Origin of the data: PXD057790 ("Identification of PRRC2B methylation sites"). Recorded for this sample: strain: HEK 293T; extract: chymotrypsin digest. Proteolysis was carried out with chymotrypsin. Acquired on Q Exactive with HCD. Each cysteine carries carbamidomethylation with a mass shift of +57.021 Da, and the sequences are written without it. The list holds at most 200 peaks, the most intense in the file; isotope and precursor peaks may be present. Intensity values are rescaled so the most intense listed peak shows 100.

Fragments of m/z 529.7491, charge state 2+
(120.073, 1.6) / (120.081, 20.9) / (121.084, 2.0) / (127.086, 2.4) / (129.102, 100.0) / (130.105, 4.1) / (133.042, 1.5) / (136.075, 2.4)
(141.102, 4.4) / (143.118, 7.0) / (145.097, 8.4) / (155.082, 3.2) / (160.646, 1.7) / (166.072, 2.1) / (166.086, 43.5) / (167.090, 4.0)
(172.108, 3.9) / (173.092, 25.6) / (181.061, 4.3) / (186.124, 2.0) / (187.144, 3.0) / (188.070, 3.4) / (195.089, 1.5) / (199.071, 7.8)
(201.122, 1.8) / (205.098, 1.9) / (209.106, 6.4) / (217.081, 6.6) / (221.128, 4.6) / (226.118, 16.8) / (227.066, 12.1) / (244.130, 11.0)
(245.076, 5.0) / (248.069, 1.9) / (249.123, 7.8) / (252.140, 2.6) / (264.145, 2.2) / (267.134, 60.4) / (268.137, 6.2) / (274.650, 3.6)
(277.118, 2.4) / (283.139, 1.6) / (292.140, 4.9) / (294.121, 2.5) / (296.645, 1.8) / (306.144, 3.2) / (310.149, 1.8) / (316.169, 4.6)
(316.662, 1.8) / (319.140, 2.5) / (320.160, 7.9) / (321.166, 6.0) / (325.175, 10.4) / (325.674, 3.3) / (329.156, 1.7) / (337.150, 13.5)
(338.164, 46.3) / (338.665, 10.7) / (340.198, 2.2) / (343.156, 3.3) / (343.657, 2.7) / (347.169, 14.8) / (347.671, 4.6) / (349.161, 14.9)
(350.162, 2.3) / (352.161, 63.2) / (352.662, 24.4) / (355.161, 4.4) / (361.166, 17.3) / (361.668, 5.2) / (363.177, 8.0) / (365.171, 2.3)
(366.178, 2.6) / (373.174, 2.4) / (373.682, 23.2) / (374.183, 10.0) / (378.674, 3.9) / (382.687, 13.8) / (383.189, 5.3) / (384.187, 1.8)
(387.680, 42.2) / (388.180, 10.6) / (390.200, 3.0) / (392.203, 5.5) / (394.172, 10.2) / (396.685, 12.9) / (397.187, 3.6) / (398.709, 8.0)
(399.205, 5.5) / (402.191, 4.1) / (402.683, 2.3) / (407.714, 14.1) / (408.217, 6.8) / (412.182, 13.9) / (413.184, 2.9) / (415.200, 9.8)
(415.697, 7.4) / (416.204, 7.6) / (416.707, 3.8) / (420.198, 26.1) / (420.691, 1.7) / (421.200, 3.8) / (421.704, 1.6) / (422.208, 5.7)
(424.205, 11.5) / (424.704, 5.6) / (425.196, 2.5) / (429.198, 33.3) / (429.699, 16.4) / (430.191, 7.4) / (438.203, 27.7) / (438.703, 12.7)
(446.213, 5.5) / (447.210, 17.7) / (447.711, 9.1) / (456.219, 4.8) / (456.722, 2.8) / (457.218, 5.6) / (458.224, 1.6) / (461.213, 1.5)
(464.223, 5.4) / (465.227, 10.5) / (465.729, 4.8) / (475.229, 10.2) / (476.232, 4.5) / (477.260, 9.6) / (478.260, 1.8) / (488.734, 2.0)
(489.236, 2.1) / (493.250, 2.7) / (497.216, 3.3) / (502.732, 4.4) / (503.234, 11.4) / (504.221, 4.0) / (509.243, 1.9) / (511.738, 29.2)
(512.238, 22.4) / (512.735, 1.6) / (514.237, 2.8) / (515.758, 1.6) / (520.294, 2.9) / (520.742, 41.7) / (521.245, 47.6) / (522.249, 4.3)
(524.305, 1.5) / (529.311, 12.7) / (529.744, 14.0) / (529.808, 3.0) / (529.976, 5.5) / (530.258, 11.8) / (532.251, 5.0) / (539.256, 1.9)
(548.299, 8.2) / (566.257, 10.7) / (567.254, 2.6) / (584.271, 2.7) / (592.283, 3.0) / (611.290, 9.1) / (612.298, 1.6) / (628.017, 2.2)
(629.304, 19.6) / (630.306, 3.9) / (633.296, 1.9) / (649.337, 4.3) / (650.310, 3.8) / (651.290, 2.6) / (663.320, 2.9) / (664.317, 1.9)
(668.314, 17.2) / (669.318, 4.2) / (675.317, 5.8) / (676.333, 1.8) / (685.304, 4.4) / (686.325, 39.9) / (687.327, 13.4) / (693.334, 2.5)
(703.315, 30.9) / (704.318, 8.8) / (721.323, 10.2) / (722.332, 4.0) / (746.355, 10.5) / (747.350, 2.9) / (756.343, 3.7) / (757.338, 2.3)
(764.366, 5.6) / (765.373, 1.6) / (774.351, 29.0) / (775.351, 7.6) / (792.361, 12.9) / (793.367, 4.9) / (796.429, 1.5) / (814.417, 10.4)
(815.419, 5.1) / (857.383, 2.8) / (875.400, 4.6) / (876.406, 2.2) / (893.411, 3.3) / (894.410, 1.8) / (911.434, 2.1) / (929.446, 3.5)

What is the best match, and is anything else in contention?
EDKGPGHATF, probability 99%

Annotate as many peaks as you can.
immonium F	120.08
immonium F 13C	121.08
int(GP-CO)	127.09
int(AT-CO)	145.10
int(GP)	155.08
y1	166.09
y1 13C	167.09
int(AT)	173.09
int(KG)	186.12
int(GH)	195.09
a2	217.08
b2-H2O	227.07
int(DK)	244.13
b2	245.08
y2-H2O	249.12
y2	267.13
y2 13C	268.14
int(PGH)	292.14
int(HAT)	310.15
y3-H2O	320.16
int(KGPG)	340.20
int(GPGH)	349.16
int(GPGH) 13C	350.16
b7-H2O++	352.16
b7-H2O++ 13C	352.66
b3-H2O	355.16
b7++	361.17
b7++ 13C	361.67
int(PGHA)	363.18
b3	373.17
b8-H2O++	387.68
b8-H2O++ 13C	388.18
b8++	396.69
b8++ 13C	397.19
y8-H2O++	398.71
y8-NH3++	399.21
y8++	407.71
y8++ 13C	408.22
b4-H2O	412.18
b4-H2O 13C	413.18
b4	430.19
b9-H2O++	438.20
b9-H2O++ 13C	438.70
b9++	447.21
b9++ 13C	447.71
y9-H2O++	456.22
y9-H2O++ 13C	456.72
y4-H2O	457.22
y4-H2O 13C	458.22
int(PGHAT)	464.22
y9++	465.23
y9++ 13C	465.73
y4	475.23
y4 13C	476.23
y5-H2O	514.24
prec-H2O++	520.74
prec-H2O++ 13C	521.25
prec++	529.74
y5	532.25
b6-H2O	566.26
b6	584.27
y6-H2O	611.29
y6-H2O 13C	612.30
y6	629.30
y6 13C	630.31
y7-H2O	668.31
y7-H2O 13C	669.32
y7	686.33
y7 13C	687.33
a7	693.33
b7-H2O	703.32
b7-H2O 13C	704.32
b7	721.32
b7 13C	722.33
a8	764.37
a8 13C	765.37
b8-H2O	774.35
b8-H2O 13C	775.35
b8	792.36
b8 13C	793.37
y8	814.42
y8 13C	815.42
b9-H2O	875.40
b9-H2O 13C	876.41
b9	893.41
b9 13C	894.41
y9-H2O	911.43
y9	929.45

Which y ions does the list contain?
y1, y2, y4, y5, y6, y7, y8 and y9.

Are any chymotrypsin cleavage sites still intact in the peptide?
None present.

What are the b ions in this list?
b2, b3, b4, b6, b7, b8 and b9.

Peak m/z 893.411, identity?
At m/z 893.411 the ion is b9, which denotes the first 9 residues (EDKGPGHAT), charge 1+.